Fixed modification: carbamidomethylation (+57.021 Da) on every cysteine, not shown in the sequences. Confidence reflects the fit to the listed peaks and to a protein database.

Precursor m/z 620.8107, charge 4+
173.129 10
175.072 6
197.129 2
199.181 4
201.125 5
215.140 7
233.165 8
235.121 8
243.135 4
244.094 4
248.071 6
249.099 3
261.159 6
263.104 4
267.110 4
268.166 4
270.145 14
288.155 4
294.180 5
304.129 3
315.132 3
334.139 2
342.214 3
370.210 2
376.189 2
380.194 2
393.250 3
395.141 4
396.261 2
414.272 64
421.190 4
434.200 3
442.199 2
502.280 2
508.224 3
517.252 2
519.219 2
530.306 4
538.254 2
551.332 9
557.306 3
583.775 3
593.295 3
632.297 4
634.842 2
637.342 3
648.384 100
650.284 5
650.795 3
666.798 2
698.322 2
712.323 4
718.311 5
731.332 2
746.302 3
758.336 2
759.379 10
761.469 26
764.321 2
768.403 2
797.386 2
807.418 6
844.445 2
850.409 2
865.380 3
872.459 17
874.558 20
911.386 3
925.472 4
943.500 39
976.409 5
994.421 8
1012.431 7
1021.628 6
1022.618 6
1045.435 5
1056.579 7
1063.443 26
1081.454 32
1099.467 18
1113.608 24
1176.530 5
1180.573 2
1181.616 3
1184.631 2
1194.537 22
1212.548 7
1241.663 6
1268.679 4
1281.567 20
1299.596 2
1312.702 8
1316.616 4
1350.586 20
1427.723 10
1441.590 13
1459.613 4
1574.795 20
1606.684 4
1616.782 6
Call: EHIHSCFTSISCFLLPHPGLK
How sure: 0.99
PTMs: only the fixed ones; Calculated monoisotopic mass: 2479.2141 Da; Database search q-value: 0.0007; Observed mass: 2479.214 Da; Order not fixed by the main ion series: E1-H2, S5-C6, P18-K21
What each peak is:
  414.27 y4
  551.33 y5
  648.38 y6
  761.47 y7
  874.56 y8
  1021.63 y9
  1268.68 y11
  634.84 y11++
  267.11 b2
  380.19 b3
  517.25 b4
  764.32 b6
  911.39 b7
  1012.43 b8
  1099.47 b9
  1212.55 b10
  1299.60 b11
  1459.61 b12
  1606.68 b13
  396.26 y4-H2O
  249.10 b2-H2O
  746.30 b6-H2O
  994.42 b8-H2O
  1081.45 b9-H2O
  1194.54 b10-H2O
  1281.57 b11-H2O
  1441.59 b12-H2O
  173.13 SI-CO internal
  201.13 SI internal
  233.17 FL-CO internal
  235.12 PH internal
  248.07 SC internal
  261.16 FL internal
  268.17 PGL internal
  270.15 SIS-H2O internal
  288.16 SIS internal
  395.14 SCF internal
  421.19 CFL internal
  502.28 PHPGL internal
  508.22 ISCF internal

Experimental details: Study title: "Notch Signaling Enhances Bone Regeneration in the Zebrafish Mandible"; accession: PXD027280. The analysed material came from Danio rerio. Experimental condition: material: regenerating mandible tissue. Peptides were generated by digestion with trypsin. Acquired on Q Exactive HF. Multiply charged fragments may be listed at their singly charged m/z, since the data were charge-deconvoluted.